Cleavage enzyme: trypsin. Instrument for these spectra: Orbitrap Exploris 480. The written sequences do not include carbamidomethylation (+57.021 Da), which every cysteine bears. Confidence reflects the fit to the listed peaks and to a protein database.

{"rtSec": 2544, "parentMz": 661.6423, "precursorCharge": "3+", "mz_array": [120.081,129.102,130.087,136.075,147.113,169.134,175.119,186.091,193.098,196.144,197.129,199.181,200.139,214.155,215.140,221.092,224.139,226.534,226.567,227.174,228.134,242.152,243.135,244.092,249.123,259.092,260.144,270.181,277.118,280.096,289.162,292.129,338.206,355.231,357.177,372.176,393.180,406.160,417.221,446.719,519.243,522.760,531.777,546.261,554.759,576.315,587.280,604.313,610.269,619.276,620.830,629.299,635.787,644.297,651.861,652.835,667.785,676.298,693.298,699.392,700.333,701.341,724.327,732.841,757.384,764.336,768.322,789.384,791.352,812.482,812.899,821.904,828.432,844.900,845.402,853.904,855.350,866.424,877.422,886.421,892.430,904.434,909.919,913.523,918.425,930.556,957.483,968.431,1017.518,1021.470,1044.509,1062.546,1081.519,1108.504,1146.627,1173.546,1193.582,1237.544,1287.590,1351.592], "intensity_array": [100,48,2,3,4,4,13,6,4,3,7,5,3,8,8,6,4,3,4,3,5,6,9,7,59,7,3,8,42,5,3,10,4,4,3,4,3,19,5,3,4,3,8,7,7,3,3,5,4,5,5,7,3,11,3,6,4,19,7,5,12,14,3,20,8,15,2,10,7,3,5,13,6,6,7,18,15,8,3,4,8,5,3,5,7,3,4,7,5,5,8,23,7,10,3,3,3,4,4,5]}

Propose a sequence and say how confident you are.
#1 FEELLNESEKAM(+15.99)EQNR (confident)

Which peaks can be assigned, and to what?
120.081: Imm-F, 175.119: y1, 199.181: internal LL-CO, 200.139: internal KA, 215.140: internal EL-CO, 227.174: internal LL, 228.134: internal LN, 243.135: internal EL, 244.092: internal NE, 249.123: a2, 259.092: internal EE, 277.118: b2, 289.162: y2, 357.177: internal LNE, 372.176: internal EEL, 406.160: b3, 417.221: y3, 446.719: y7(2+), 519.243: b4, 522.760: y9-CH4SO(2+), 546.261: y4, 554.759: y9(2+), 587.280: y10-CH4SO(2+), 610.269: y10-H2O(2+), 619.276: y10(2+), 629.299: y5-CH4SO, 644.297: y11-CH4SO(2+), 667.785: y11-NH3(2+), 676.298: y11(2+), 693.298: y5, 700.333: y6-CH4SO, 724.327: y12-NH3(2+), 732.841: y12(2+), 757.384: y13-CH4SO(2+), 764.336: y6, 789.384: y13(2+), 821.904: y14-CH4SO(2+), 828.432: y7-CH4SO, 844.900: y14-H2O(2+), 845.402: y14-H2O(2+) isotope, 853.904: y14(2+), 886.421: y15-CH4SO(2+), 892.430: y7, 909.919: y15-NH3(2+), 918.425: y15(2+), 1021.470: y8, 1044.509: y9-CH4SO, 1108.504: y9, 1173.546: y10-CH4SO, 1237.544: y10, 1287.590: y11-CH4SO, 1351.592: y11